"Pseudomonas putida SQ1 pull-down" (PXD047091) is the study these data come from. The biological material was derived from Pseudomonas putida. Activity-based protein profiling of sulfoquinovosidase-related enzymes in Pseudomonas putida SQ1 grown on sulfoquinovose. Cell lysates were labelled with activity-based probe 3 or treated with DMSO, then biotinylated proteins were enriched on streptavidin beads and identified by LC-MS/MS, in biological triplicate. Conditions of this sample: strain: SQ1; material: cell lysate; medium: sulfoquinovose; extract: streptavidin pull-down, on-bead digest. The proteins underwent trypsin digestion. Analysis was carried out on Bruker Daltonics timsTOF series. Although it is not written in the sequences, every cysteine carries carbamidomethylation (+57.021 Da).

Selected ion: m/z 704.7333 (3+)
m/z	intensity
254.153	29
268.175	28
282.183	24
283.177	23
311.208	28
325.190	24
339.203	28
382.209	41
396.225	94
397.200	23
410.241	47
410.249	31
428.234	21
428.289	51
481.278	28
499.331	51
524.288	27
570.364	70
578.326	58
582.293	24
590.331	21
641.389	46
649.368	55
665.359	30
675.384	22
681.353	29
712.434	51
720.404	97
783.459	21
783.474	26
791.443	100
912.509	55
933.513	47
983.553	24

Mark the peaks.
282.183 = internal PAL | 339.203 = internal AAPV | 382.209 = b5 | 410.241 = internal PVAAA | 428.289 = y4 | 481.278 = internal PVAAAA | 499.331 = y5 | 570.364 = y6 | 590.331 = y13 2+ | 641.389 = y7 | 649.368 = b8 | 712.434 = y8 | 720.404 = b9 | 783.474 = y9 | 791.443 = b10 | 912.509 = y10 | 933.513 = b12 | 983.553 = y11

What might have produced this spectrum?
AAPAAAPVAAAAPVAEAAAAAPALK
Certainty: confident, 99%

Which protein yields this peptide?
Biotin carboxyl carrier protein of acetyl-CoA carboxylase (ID616_03215, A0ABD7BEA7), residues 52 to 76.

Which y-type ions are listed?
y4, y5, y6, y7, y8, y9, y10, y11 and y13.

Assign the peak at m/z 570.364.
m/z 570.364, ion y6, the last 6 residues (AAPALK), charge 1+.